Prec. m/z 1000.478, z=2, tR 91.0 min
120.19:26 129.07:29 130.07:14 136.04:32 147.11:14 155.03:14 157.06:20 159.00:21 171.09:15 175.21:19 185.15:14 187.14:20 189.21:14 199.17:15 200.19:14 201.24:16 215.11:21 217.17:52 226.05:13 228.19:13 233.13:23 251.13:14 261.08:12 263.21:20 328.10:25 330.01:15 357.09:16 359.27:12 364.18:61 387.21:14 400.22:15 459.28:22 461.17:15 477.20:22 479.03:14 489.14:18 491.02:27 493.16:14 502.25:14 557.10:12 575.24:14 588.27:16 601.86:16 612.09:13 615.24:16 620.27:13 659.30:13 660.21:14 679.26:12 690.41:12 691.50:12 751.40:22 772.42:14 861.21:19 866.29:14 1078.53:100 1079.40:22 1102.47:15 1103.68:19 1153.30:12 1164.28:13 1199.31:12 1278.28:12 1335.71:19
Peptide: TDFLSTGSLPDDYEQLAK
Match probability: 99%
Modifications: none
Molecular formula: C88H134N20O33
Calculated mass: 1998.9422 Da
Share of listed intensity explained: 38%
Cleavages seen: 8 of 17
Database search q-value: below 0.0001
Protein: Acyl-CoA dehydrogenase FadE19 (MSMEI_4598, I7GDZ5)
Position in protein: 2-19
Taxon: Mycolicibacterium smegmatis
Observed mass: 1998.941 Da
Stretches of unproven order: T1-D2, S5-T6, G7-L9, P10-D12, E14-A17
Peak identities:
imm. F	120.19
y1-H2O	129.07
imm. Y	136.04
y1	147.11
a2	189.21
b2-H2O	199.17
b2	217.17
b3	364.18
y4 or b4-H2O	459.28
b4	477.20
y5	588.27
y6	751.40
y9	1078.53
y9 iso1	1079.40
y12	1335.71

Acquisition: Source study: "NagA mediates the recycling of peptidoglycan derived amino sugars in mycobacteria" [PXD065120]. Organism(s): Mycolicibacterium smegmatis. Conditions of this sample: material: whole cells; medium: Middlebrook 7H9; time: mid-exponential phase (OD600 0.8); genotype: nagA deletion mutant. Proteins were subjected to digestion with trypsin. Spectrometer: Orbitrap Fusion. Fragments were measured at unit resolution, so match them within 0.5 m/z.